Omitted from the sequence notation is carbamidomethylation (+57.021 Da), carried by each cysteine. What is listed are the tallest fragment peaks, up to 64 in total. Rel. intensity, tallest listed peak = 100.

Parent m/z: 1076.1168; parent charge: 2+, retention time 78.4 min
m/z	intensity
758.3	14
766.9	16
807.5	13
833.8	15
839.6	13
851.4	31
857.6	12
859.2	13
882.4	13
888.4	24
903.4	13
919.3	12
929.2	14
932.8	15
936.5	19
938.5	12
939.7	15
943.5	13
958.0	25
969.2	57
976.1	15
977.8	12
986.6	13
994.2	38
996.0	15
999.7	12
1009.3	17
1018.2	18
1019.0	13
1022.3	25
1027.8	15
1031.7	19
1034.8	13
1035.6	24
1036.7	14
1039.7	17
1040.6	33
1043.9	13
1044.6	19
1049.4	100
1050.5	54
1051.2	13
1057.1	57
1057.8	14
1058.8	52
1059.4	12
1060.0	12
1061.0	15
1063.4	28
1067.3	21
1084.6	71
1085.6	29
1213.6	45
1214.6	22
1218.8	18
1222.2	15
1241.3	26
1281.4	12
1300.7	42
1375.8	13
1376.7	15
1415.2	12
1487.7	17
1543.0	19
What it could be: {"LTPLAIELSEPVIQGGLTTAK": 0.90}
Modifications: none | Molecular formula: C97H167N23O31 | Error: -0.4 ppm | Backbone bonds with an ion: 6 of 20 | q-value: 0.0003 | Neutral mass: 2150.219 Da
Annotation:
758.3	14	y8-NH3
766.9	16	none
807.5	13	none
833.8	15	none
839.6	13	none
851.4	31	b8
857.6	12	none
859.2	13	none
882.4	13	none
888.4	24	y9
903.4	13	none
919.3	12	none
929.2	14	none
932.8	15	none
936.5	19	none
938.5	12	b9
939.7	15	none
943.5	13	none
958.0	25	none
969.2	57	y19^2
976.1	15	none
977.8	12	none
986.6	13	none
994.2	38	none
996.0	15	none
999.7	12	none
1009.3	17	none
1018.2	18	none
1019.0	13	none
1022.3	25	none
1027.8	15	none
1031.7	19	none
1034.8	13	none
1035.6	24	none
1036.7	14	none
1039.7	17	none
1040.6	33	none
1043.9	13	none
1044.6	19	none
1049.4	100	none
1050.5	54	none
1051.2	13	none
1057.1	57	none
1057.8	14	none
1058.8	52	none
1059.4	12	none
1060.0	12	none
1061.0	15	none
1063.4	28	none
1067.3	21	precursor-H2O^2
1084.6	71	y11
1085.6	29	y11 iso1
1213.6	45	y12
1214.6	22	y12 iso1
1218.8	18	none
1222.2	15	none
1241.3	26	none
1281.4	12	none
1300.7	42	y13
1375.8	13	none
1376.7	15	b13
1415.2	12	none
1487.7	17	b14-NH3
1543.0	19	none

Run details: Digestion: trypsin. Fragmentation | CID. Expect fragment mass errors of up to 0.5 m/z.